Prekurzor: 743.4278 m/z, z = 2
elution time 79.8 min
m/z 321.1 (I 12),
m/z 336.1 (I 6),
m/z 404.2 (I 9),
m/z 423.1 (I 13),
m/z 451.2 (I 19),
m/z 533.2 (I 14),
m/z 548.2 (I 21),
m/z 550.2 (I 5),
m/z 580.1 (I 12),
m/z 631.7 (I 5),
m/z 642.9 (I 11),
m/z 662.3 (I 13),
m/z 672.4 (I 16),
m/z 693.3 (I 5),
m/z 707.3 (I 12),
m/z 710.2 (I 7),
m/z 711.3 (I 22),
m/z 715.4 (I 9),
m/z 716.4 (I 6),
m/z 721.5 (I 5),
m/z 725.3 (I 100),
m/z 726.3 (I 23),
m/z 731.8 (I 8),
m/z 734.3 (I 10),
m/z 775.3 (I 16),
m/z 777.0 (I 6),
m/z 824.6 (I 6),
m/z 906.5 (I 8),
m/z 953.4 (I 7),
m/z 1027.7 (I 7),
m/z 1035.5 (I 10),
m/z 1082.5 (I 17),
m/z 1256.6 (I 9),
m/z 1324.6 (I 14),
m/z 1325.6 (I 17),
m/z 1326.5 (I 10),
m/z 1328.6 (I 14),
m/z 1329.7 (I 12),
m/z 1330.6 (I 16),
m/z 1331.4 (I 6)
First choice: [+304.2071]-VEEIMEK[+304.2071] [99%]
Formula: C53[13C]14H114N10[15N]4O20S; Calculated monoisotopic mass: 1484.8406 Da; Share of listed intensity explained: 28%; Cleavages seen: 6 of 6; Protein: Protein phosphatase 1B (PPM1B, O75688); Residues: 320-326; Observed mass: 1484.841 Da; Order not fixed by the main ion series: none
Marked peaks:
y3 711.3
y1 451.2
y6 1082.5
b4 775.3
b2 533.2
b3 662.3
b6 1035.5
prec-18^2 734.3
b1 404.2
b5 906.5
y5 953.4
y3-18 693.3

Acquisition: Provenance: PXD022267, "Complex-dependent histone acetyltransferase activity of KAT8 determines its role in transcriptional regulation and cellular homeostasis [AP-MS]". The sample derives from Homo sapiens. The study examines how the acetyltransferase KAT8 acts within the NSL and MSL complexes in human cells. For this interactome part, FLAG-tagged NSL complex members (KANSL2, KANSL3, KAT8) were immunoprecipitated from THP-1 cells and compared with parental THP-1 cells, four replicates each, multiplexed with TMTpro. Sample details: strain: THP-1; material: cells, anti-FLAG immunoprecipitate; treatment: anti-FLAG pull-down; mixed bait: parental, FLAG-KANSL2, FLAG-KANSL3, FLAG-KAT8. Proteolysis was carried out with trypsin. Instrument and fragmentation method: Orbitrap Fusion Lumos, CID. The fragment scans are low resolution (about ±0.5 m/z).